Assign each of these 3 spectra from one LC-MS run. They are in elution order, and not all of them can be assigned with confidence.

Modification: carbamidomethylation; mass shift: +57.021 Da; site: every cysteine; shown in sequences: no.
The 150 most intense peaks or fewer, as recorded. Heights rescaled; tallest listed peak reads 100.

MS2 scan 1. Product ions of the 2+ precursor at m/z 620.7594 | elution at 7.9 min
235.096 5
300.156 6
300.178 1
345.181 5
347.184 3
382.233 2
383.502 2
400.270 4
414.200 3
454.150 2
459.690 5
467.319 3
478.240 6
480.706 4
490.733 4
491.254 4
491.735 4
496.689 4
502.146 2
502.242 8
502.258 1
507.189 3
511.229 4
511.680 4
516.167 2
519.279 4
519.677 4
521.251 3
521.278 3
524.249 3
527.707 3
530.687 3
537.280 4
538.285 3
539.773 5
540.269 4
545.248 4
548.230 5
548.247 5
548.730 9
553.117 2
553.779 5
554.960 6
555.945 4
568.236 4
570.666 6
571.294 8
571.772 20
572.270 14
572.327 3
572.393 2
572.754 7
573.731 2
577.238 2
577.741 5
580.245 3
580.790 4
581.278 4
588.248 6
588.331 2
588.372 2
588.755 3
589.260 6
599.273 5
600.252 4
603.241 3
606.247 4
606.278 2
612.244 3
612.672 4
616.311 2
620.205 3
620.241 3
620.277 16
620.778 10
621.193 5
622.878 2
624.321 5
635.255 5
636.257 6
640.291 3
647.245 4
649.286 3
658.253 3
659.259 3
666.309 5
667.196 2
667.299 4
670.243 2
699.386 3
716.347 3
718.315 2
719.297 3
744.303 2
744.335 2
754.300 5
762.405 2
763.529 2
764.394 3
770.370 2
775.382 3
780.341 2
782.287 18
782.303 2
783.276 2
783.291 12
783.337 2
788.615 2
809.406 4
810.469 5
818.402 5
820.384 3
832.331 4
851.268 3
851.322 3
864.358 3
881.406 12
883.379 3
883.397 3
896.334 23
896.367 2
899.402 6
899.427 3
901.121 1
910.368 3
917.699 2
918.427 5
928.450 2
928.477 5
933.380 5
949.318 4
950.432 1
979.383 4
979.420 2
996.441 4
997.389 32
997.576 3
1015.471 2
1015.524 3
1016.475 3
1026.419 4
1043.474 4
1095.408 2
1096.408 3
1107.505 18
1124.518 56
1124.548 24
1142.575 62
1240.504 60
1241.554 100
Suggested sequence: SGVTNM(+15.99)SS(+79.97)PHK - 0.95
Fragment matches:
* 548.230 = y4
* 635.255 = y5
* 782.287 = y6
* 896.334 = y7
* 997.389 = y8
* 548.730 = y9^2
* 577.238 = y10^2
* 345.181 = b4
* 606.247 = b6
* 537.280 = y5-98
* 832.331 = y7-64
* 899.402 = y8-98
* 933.380 = y8-64
* 979.383 = y8-18
* 568.236 = y10-18^2
* 588.248 = b6-18
* 996.441 = b10-98
* 571.772 = precursor-98^2
* 588.755 = precursor-64^2
* 612.244 = precursor-17^2
* 1240.504 = precursor
* 572.270 = precursor-98^2 isotope
* 783.291 = y6 isotope

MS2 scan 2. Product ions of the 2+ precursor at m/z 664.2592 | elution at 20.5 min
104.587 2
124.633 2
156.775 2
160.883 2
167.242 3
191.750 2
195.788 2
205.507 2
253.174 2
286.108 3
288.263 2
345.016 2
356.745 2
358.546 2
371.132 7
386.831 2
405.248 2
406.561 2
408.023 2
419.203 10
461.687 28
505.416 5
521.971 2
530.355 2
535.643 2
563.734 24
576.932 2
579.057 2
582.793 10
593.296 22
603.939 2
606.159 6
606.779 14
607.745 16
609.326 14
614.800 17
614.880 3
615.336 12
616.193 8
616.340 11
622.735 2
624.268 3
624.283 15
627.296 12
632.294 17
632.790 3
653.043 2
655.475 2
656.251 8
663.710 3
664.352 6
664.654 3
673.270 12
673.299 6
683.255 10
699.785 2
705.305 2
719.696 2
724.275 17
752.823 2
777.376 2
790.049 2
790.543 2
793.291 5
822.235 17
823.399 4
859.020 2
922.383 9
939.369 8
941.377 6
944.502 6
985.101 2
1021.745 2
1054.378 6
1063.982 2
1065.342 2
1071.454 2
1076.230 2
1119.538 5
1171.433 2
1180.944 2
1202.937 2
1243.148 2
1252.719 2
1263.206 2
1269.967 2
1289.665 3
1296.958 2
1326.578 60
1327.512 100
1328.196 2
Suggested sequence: DSWEHSPY(+79.97)AR - 0.55; alternatively anything else - 0.45
Fragment matches:
* 673.270 = y5
* 939.369 = y7
* 656.251 = y5-17
* 793.291 = y6-17
* 371.132 = b3-18
* 724.275 = b6-18
* 1327.512 = precursor

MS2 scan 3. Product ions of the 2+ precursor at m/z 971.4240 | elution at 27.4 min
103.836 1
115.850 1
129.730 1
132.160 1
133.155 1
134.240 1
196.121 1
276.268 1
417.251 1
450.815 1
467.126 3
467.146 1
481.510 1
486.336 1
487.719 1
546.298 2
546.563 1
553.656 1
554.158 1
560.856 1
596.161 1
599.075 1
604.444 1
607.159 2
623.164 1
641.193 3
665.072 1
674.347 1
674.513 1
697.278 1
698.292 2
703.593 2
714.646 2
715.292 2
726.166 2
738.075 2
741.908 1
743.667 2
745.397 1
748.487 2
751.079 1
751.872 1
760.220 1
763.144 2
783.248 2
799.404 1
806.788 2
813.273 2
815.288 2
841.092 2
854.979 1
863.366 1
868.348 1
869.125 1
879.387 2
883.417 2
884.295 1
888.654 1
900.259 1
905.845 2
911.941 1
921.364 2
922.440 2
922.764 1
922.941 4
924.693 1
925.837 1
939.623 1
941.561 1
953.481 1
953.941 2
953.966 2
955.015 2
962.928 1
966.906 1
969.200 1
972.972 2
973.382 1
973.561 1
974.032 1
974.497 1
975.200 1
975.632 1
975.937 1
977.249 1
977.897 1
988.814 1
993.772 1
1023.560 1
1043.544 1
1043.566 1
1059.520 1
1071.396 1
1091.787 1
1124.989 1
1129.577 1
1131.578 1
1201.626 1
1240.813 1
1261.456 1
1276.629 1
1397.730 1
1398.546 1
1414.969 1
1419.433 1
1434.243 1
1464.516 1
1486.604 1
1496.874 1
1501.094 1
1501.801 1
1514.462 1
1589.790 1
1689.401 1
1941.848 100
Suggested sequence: S(+79.97)PSDSSTASTPVAEQIER - 0.60; alternatively SPS(+79.97)DSSTASTPVAEQIER - 0.20; alternatively SPSDS(+79.97)STASTPVAEQIER - 0.05; alternatively anything else - 0.15
Positional isomers that this scan does not fully resolve.
Fragment matches (top candidate):
* 417.251 = y3
* 674.347 = y5
* 745.397 = y6
* 1129.577 = y10
* 467.126 = b4
* 554.158 = b5
* 641.193 = b6
* 813.273 = b8
* 623.164 = b6-18
* 715.292 = b8-98
* 922.440 = precursor-98^2
* 962.928 = precursor-17^2
* 922.941 = precursor-98^2 isotope

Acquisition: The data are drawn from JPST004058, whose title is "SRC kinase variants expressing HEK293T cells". The origin of the sample is Homo sapiens. HEK293T cells expressing GFP-fused SRC kinase domain variants were compared with GFP-only control cells. Phosphopeptides were enriched and analysed by phosphoproteomics to study the effects of the variants. Sample details: strain: HEK293T; material: cell lysate; extract: TiO2 phosphopeptide enrichment; genotype: GFP only (control). The protease here was trypsin.